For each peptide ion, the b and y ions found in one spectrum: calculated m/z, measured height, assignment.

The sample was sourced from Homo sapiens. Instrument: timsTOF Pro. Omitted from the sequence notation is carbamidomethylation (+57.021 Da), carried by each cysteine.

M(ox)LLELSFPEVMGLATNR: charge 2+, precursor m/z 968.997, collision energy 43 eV
374.211 0.67 (b3)
461.247 0.53 (y4)
503.253 0.71 (b4)
616.337 0.85 (b5)
631.352 0.57 (y6)
703.370 0.33 (b6)
762.393 0.36 (y7)
850.438 1.00 (b7)
1087.556 0.46 (y10)
1234.625 0.60 (y11)
1321.657 0.59 (y12)
1434.741 0.53 (y13)
1563.784 0.06 (y14)

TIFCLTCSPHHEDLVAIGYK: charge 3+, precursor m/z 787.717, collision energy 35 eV
367.198 0.51 (y3)
522.238 0.29 (b4)
551.319 0.53 (y5)
572.803 1.00 (y10++)
635.322 0.51 (b5)
641.333 0.15 (y11++)
733.375 0.21 (y13++)
813.391 0.58 (y14++)
856.382 0.06 (b14++)
863.914 0.39 (y15++)
920.457 0.56 (y16++)
941.435 0.12 (b16++)
1000.472 0.34 (y17++)
1074.006 0.75 (y18++)
1144.600 0.42 (y10)

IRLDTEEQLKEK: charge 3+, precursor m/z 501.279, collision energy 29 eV
276.155 0.51 (y2)
300.179 0.83 (b5++)
404.250 0.59 (y3)
498.303 1.00 (b4)
599.351 0.44 (b5)
728.394 0.51 (b6)
774.436 0.49 (y6)
857.436 0.89 (b7)
985.495 0.51 (b8)

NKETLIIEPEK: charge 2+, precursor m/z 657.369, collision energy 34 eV
372.188 0.42 (b3)
373.208 1.00 (y3)
502.251 0.51 (y4)
615.335 0.78 (y5)
699.404 0.24 (b6)
728.419 0.56 (y6)
812.488 0.36 (b7)
841.503 0.29 (y7)
942.551 0.32 (y8)
1071.593 0.31 (y9)
1167.626 0.29 (b10)

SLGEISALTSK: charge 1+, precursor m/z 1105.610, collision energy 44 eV
448.277 0.98 (y4)
519.314 0.92 (y5)
658.341 0.90 (b7)
719.430 1.00 (y7)
771.425 0.48 (b8)
905.494 0.67 (y9)

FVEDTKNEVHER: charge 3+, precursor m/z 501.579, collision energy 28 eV
270.648 0.05 (y4++)
441.220 0.32 (y3)
491.214 0.49 (b4)
506.762 0.35 (y8++)
540.289 0.20 (y4)
564.276 1.00 (y9++)
628.797 0.52 (y10++)
669.331 0.05 (y5)
678.331 0.81 (y11++)
783.374 0.65 (y6)
911.469 0.36 (y7)
1127.544 0.24 (y9)

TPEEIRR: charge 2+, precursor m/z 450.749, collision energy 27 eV
444.304 1.00 (y3)
457.193 0.80 (b4)
573.347 0.42 (y4)
702.389 0.61 (y5)
726.378 0.68 (b6)